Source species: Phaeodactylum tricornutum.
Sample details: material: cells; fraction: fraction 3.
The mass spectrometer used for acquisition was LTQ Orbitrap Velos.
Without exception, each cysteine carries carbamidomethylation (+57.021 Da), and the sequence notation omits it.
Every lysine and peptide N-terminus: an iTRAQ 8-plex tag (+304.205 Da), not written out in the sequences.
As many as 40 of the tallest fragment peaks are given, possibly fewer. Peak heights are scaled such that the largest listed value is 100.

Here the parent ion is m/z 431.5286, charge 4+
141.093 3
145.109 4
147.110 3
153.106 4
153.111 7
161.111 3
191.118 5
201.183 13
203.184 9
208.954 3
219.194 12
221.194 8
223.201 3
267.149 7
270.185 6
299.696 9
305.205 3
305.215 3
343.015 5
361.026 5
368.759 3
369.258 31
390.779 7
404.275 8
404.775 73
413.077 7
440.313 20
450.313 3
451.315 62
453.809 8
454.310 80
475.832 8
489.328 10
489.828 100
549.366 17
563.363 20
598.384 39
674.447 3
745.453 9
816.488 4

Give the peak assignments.
ion	m/z
y(1)+ +K	451.315
y(2)+ +F	598.384
y(2)++	299.696
y(3)+ +F	745.453
y(4)+ +A	816.488
b(1)++ +K	369.258
b(2)++ +A	404.775
b(3)++ +V	454.310
b(4)++ +A	489.828
b(5)++ +F	563.363
intact tag	305.215

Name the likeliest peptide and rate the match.
- KAVAFFK, probability 0.99

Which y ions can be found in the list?
y1, y2, y3 and y4.